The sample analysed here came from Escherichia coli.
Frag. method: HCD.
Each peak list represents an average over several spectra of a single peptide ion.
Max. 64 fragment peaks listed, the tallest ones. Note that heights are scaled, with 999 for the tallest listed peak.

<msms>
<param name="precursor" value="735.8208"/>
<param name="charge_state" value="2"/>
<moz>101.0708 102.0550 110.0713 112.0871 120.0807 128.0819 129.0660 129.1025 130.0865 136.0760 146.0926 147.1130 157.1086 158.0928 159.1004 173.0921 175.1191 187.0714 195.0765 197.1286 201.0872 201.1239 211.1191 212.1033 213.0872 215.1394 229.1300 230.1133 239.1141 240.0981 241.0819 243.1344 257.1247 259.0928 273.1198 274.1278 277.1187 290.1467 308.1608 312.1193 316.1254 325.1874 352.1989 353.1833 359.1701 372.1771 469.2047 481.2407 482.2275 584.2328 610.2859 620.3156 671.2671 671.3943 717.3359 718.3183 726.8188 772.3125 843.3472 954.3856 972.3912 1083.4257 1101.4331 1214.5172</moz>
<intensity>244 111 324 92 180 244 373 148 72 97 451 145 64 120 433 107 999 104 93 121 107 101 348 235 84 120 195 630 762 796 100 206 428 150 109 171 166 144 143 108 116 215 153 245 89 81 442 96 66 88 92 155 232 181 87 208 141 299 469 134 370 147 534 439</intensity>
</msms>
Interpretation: QQIEEATSDYD(+15.99)R (confidence 0.99)
Elemental formula: C59H91N17O27; Theoretical neutral mass: 1469.6270 Da; Explained intensity: 59%; From protein: Chaperonin GroEL (groEL, P0A6F5); Location: 351-362; Order not fixed by the main ion series: Y10-D11
Fragment annotation:
* 101.0708 = a1
* 102.0550 = imm. E
* 112.0871 = imm. R-NH3
* 136.0760 = imm. Y
* 157.1086 = y1-H2O
* 158.0928 = y1-NH3
* 173.0921 = internal AT
* 175.1191 = y1
* 201.0872 = internal EA
* 215.1394 = internal IE-CO
* 229.1300 = a2
* 239.1141 = b2-H2O
* 240.0981 = b2-NH3
* 241.0819 = internal EE-H2O
* 243.1344 = internal IE
* 257.1247 = b2
* 259.0928 = internal EE
* 352.1989 = b3-H2O
* 353.1833 = b3-NH3
* 372.1771 = internal IEE
* 469.2047 = y3
* 481.2407 = b4-H2O
* 482.2275 = b4-NH3
* 584.2328 = y4
* 610.2859 = b5-H2O
* 671.2671 = y5
* 726.8188 = prec-H2O++
* 772.3125 = y6
* 843.3472 = y7
* 954.3856 = y8-H2O
* 972.3912 = y8
* 1083.4257 = y9-H2O
* 1101.4331 = y9
* 1214.5172 = y10